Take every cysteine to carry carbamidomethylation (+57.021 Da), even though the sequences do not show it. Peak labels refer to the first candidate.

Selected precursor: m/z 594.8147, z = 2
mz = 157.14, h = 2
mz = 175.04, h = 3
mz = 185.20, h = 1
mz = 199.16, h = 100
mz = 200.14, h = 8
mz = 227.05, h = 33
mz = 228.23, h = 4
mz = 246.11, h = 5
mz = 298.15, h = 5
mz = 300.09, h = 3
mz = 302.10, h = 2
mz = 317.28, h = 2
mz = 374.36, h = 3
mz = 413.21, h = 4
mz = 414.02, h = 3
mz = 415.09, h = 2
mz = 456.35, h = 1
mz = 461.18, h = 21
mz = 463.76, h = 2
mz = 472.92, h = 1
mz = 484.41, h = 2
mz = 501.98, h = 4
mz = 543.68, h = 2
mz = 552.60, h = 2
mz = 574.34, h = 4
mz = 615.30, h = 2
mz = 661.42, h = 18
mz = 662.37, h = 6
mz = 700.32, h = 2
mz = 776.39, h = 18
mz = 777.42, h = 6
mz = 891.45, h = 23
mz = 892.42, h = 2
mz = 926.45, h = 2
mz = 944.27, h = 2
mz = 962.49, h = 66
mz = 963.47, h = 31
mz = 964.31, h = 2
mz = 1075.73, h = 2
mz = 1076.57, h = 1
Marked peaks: 175.04: y(1), 246.11: y(2), 317.28: y(3), 374.36: y(4), 461.18: y(5), 574.34: y(6), 661.42: y(7), 776.39: y(8), 891.45: y(9), 962.49: y(10), 1075.73: y(11), 227.05: b(2), 298.15: b(3), 413.21: b(4), 615.30: b(6), 300.09: y(3)-17, 944.27: y(10)-18, 199.16: a(2), 662.37: y(7) M+1, 777.42: y(8) M+1, 892.42: y(9) M+1, 963.47: y(10) M+1, 1076.57: y(11) M+1
Leading candidate: LIADDSLSGAAR
Confidence in the match: high
Mods: none | Formula: C49H85N15O19 | Error: +0.2 ppm | Matched intensity: 90% | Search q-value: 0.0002 | Neutral mass: 1187.615 Da

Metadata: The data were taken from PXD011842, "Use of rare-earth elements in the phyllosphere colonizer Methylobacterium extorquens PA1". Species: Methylorubrum extorquens PA1. Experimental condition: strain: PA1; material: bacterial cells. Protein digestion was performed with trypsin. MS/MS on Orbitrap Fusion, fragmentation by HCD. Fragment masses are of low resolution, good to about 0.5 m/z.